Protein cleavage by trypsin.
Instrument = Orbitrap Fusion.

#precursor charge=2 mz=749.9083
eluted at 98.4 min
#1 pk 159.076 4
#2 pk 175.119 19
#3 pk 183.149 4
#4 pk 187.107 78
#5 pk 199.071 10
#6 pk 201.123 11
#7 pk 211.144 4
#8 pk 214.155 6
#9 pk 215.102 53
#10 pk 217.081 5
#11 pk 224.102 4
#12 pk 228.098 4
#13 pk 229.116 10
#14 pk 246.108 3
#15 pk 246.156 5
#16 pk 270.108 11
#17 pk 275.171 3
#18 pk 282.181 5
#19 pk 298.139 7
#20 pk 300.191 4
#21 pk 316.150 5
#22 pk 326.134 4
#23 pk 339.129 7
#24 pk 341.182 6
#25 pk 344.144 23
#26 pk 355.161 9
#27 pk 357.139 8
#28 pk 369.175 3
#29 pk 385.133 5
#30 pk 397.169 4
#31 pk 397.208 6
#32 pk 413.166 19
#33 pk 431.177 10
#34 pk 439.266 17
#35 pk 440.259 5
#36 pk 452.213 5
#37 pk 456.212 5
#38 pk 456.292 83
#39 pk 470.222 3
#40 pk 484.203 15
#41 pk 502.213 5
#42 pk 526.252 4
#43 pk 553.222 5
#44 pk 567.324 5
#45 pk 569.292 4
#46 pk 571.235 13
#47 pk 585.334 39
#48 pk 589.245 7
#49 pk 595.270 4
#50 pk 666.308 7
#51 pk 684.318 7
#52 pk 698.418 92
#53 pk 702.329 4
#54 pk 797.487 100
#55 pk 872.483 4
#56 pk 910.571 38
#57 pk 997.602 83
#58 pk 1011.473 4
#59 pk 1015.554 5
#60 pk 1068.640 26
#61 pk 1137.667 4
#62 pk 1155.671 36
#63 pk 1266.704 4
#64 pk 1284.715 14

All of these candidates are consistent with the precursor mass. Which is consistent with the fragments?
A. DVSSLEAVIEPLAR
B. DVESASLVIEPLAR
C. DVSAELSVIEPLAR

Option: B; peptide: DVESASLVIEPLAR. Matched b and y ions per candidate: 9 for A, 17 for B and 11 for C.

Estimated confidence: 99%
Marked peaks:
- 159.076: internal SA
- 175.119: y1
- 183.149: internal PL-CO
- 187.107: a2
- 199.071: internal ES-H2O
- 201.123: internal SL
- 211.144: internal PL
- 215.102: b2
- 217.081: internal ES
- 228.098: internal SAS-H2O
- 229.116: internal VE
- 246.108: internal SAS
- 246.156: y2
- 282.181: internal PLA
- 300.191: internal SLV
- 316.150: a3
- 326.134: b3-H2O
- 344.144: b3
- 413.166: b4-H2O
- 431.177: b4
- 439.266: y4-NH3
- 456.292: y4
- 484.203: b5-H2O
- 502.213: b5
- 567.324: y5-H2O
- 571.235: b6-H2O
- 585.334: y5
- 589.245: b6
- 684.318: b7-H2O
- 698.418: y6
- 702.329: b7
- 797.487: y7
- 910.571: y8
- 997.602: y9
- 1068.640: y10
- 1137.667: y11-H2O
- 1155.671: y11
- 1266.704: y12-H2O
- 1284.715: y12